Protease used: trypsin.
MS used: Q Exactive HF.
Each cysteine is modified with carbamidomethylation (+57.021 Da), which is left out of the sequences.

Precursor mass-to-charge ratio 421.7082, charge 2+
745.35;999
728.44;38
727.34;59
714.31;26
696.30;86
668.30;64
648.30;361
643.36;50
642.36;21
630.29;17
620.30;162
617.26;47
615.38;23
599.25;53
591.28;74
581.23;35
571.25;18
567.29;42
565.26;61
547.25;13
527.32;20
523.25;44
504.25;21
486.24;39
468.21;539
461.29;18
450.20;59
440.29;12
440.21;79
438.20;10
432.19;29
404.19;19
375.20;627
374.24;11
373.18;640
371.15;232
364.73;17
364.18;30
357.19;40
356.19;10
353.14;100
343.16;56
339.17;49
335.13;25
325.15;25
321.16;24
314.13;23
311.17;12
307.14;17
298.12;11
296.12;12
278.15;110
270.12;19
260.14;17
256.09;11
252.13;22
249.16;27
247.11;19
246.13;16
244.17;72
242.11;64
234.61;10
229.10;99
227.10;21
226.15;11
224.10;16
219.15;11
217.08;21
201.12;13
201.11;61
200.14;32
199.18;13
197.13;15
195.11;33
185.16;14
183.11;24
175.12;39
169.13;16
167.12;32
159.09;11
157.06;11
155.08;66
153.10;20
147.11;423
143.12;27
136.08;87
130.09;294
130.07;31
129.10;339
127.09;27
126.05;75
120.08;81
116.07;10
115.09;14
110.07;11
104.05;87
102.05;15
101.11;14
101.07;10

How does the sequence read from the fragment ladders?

With m/z 421.7082 and charge 2+, the precursor has a neutral mass of 841.402 Da.

Stepping through the y ions from the C-terminus, beginning from water plus a proton (19.018):
y1 147.11: +128.09 = K
y2 278.15: +131.04 = M
y3 375.20: +97.05 = P
y4 504.25: +129.05 = E
y5 591.28: +87.03 = S
y6 648.30: +57.02 = G
y7 745.35: +97.05 = P
Going from the last y ion to the whole peptide (MH+): 97.06 = P

b series, N-terminal end first, starting from the mass of a proton (1.007):
b2 195.11: +194.10 = maybe P + P
b3 252.13: +57.02 = G
b4 339.17: +87.04 = S
b5 468.21: +129.04 = E
b6 565.26: +97.05 = P
b7 696.30: +131.04 = M
Remainder from the last b ion to MH+ minus water: 128.10 = K

We match the spectrum to PPGSEPMK, calculated mass 841.400 Da.

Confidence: 99%
Assigned peaks: 147.11 (y1) | 278.15 (y2) | 375.20 (y3) | 504.25 (y4) | 591.28 (y5) | 648.30 (y6) | 745.35 (y7) | 373.18 (y7++) | 195.11 (b2) | 252.13 (b3) | 339.17 (b4) | 468.21 (b5) | 565.26 (b6) | 696.30 (b7) | 129.10 (y1-H2O) | 130.09 (y1-NH3) | 260.14 (y2-H2O) | 357.19 (y3-H2O) | 486.24 (y4-H2O) | 630.29 (y6-H2O) | 727.34 (y7-H2O) | 364.18 (y7-H2O++) | 321.16 (b4-H2O) | 450.20 (b5-H2O) | 547.25 (b6-H2O) | 167.12 (a2) | 311.17 (a4) | 440.21 (a5) | 668.30 (a7) | 127.09 (int PG-CO) | 155.08 (int PG) | 201.11 (int PM-CO) | 217.08 (int SE) | 224.10 (int PGS-H2O) | 227.10 (int EP) | 229.10 (int PM) | 242.11 (int PGS) | 296.12 (int SEP-H2O) | 314.13 (int SEP) | 371.15 (int PGSE) | 599.25 (int PGSEPM) | 101.11 (K immonium) | 102.05 (E immonium) | 104.05 (M immonium)